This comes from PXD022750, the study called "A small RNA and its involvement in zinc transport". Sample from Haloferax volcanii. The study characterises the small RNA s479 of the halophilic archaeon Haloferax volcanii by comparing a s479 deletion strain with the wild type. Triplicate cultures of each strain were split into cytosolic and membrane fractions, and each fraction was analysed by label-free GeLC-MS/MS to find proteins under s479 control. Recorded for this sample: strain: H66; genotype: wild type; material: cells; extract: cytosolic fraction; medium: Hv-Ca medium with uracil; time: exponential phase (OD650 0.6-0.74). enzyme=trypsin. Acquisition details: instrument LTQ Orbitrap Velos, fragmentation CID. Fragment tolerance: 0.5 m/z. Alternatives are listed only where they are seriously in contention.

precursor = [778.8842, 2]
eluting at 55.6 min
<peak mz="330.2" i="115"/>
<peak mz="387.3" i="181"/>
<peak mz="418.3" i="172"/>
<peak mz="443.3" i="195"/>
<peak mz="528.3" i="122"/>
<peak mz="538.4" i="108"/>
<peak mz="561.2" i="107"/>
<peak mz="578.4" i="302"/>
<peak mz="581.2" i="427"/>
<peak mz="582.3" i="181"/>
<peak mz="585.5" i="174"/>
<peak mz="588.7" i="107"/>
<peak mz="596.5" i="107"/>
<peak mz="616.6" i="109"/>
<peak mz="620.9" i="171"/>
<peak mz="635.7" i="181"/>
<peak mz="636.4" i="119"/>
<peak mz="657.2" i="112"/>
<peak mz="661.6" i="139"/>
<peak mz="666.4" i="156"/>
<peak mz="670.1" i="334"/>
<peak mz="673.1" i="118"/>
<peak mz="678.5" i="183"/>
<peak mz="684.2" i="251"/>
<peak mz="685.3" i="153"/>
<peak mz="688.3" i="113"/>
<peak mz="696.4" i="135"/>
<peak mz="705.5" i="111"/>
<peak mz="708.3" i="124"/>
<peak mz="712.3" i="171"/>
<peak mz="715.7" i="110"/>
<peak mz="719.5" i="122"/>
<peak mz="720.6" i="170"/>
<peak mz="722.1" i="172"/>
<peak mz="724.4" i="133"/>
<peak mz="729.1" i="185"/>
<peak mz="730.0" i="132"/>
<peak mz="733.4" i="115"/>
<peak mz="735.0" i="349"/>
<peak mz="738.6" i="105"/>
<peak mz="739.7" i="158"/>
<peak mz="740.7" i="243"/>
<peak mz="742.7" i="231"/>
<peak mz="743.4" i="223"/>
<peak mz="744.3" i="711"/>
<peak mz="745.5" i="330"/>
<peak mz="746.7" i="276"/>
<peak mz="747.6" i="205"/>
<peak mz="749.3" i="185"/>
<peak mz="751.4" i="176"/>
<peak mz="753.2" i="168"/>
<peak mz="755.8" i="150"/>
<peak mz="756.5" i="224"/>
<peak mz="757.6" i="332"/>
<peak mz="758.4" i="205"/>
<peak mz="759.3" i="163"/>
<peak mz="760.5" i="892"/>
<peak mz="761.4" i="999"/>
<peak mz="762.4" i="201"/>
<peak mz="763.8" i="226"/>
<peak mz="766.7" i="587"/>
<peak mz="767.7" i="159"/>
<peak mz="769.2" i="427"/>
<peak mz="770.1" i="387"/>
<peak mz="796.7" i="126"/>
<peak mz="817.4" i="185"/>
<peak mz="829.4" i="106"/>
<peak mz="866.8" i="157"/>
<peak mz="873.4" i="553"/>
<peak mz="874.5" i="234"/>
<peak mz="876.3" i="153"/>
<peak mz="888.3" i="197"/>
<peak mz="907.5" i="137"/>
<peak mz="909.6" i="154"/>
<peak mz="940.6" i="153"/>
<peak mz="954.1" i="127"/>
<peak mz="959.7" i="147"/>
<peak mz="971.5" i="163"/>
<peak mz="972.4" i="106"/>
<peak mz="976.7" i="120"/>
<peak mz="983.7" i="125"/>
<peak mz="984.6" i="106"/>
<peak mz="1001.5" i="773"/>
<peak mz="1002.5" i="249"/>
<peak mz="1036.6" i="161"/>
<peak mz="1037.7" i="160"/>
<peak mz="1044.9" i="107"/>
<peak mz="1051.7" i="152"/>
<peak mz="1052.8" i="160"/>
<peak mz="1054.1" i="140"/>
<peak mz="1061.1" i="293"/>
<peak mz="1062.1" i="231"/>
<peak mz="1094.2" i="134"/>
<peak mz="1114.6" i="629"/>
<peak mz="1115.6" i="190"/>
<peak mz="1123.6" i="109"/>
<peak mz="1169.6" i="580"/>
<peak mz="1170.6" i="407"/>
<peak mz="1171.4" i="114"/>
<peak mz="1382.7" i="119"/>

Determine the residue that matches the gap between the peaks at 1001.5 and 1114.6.
The gap is 113.1, which matches leucine or isoleucine (L/I), residue mass 113.1.

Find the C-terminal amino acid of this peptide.
Arginine, symbol R.

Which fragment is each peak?
b3 at 330.2, y3 at 418.3, b4 at 443.3, b5-H2O at 538.4, y4 at 581.2, y4 M+1 at 582.3, b6-H2O at 666.4, y5 at 744.3, y5 M+1 at 745.5, y6 at 873.4, y6 M+1 at 874.5, y7 at 1001.5, y7 M+1 at 1002.5, y8 at 1114.6, y8 M+1 at 1115.6, b11 at 1382.7

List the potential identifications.
LSEILQEYYQDR (0.99)